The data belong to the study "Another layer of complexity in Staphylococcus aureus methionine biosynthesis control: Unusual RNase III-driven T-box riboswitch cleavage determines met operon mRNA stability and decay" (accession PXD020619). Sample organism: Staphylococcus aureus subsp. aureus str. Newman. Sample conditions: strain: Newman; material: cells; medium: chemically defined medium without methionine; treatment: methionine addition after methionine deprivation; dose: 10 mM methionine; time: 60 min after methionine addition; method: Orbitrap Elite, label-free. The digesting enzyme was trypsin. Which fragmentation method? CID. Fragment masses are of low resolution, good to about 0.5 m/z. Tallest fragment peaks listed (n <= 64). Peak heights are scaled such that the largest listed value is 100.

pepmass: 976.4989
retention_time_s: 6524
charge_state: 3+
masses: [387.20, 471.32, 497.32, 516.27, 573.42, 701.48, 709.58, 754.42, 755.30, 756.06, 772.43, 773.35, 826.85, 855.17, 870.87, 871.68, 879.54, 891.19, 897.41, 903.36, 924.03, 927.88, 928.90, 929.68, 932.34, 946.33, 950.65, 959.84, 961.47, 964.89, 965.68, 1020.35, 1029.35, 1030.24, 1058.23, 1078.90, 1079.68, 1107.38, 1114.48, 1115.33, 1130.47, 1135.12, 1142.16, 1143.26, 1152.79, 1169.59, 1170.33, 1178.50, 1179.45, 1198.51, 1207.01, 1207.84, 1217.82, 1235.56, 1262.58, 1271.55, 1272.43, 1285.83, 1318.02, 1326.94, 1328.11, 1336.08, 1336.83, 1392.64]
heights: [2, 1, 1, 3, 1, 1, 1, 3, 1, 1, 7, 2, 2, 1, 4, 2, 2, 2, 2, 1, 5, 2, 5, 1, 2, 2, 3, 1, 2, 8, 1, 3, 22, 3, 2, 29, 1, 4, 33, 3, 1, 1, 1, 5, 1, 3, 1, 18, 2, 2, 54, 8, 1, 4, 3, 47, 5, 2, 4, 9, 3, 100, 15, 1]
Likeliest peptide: (+57.02)-SLEEGQAVEFEVVEGDRGPQAANVVKL
Reliability: likely
Other candidates: none in contention
Annotated peaks:
m/z 387.20: b3
m/z 516.27: b4
m/z 754.42: b7-18
m/z 755.30: b7-18 iso1
m/z 772.43: b7
m/z 773.35: b7 iso1
m/z 964.89: y18^2
m/z 1029.35: y19^2
m/z 1078.90: y20^2
m/z 1107.38: b20^2
m/z 1114.48: y21^2
m/z 1143.26: b21^2
m/z 1178.50: b22^2 or y22^2
m/z 1207.01: y23^2
m/z 1235.56: b23^2
m/z 1271.55: y24^2
m/z 1326.94: y25-18^2
m/z 1336.08: y25^2